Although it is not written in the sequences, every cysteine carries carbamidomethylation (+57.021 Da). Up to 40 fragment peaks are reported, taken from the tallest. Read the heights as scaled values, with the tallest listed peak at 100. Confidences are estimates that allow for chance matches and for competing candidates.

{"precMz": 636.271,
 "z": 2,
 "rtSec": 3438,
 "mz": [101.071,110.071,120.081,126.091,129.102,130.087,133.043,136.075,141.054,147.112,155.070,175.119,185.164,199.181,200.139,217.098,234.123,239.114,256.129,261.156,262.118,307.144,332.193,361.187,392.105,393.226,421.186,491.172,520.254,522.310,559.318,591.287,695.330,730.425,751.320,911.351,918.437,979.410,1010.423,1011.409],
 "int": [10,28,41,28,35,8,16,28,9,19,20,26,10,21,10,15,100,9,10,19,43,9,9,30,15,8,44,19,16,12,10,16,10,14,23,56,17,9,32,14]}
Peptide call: NFVCCAVCNK
ID confidence: very high
Other candidates: none found
Modifications: only the fixed ones; Formula: C51H82N16O16S3; Explained intensity: 61%; Source protein: Uncharacterized protein C6orf163 (C6orf163, Q5TEZ5); Protein positions: 9-18; Residues the ladder does not order: N1-F2
Ion assignments: 234.123 (a_2); 911.351 (y_7); 421.186 (y_3); 262.118 (b_2); 120.081 (Imm-F); 129.102 (y_1-H2O); 1010.423 (y_8); 361.187 (b_3); 751.320 (y_6); 147.112 (y_1); 261.156 (y_2); 491.172 (internal VCCA); 520.254 (y_4); 591.287 (y_5); 133.043 (Imm-C(cam)); 392.105 (internal CCA); 130.087 (y_1-NH3)

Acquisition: The sample was prepared from Homo sapiens. Sample conditions: material: ejaculated spermatozoa. Enzymatic digestion was performed using trypsin. Fragmentation method: HCD.